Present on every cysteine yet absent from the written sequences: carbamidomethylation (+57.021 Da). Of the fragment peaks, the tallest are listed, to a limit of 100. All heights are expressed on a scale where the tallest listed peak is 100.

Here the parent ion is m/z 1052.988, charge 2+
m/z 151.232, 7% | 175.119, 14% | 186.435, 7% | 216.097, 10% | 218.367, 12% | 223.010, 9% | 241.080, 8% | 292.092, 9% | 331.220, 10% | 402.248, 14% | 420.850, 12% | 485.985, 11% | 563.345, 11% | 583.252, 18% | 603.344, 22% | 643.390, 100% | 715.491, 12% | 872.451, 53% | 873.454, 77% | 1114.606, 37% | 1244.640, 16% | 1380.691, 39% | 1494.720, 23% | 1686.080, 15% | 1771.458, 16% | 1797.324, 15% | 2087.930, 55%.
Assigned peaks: y1 at 175.119; y3 at 402.248; y5 at 643.390; y7 at 872.451; y9 at 1114.606; y11 at 1380.691; y12 at 1494.720; b2 at 216.097
Ranked matches: {"SQEEHNHEELNDQLQVR": "very high, 99%"}
Elemental formula: C85H133N29O34
Calculated mass: 2103.9570 Da
Matched intensity: 46%
Backbone bonds with an ion: 8 of 16
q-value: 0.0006
Neutral mass: 2103.961 Da
Residues the ladder does not order: S1-Q2, E3-H5, H7-E8, E9-L10, N11-D12, Q13-L14, Q15-V16

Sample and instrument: The digest was prepared with trypsin.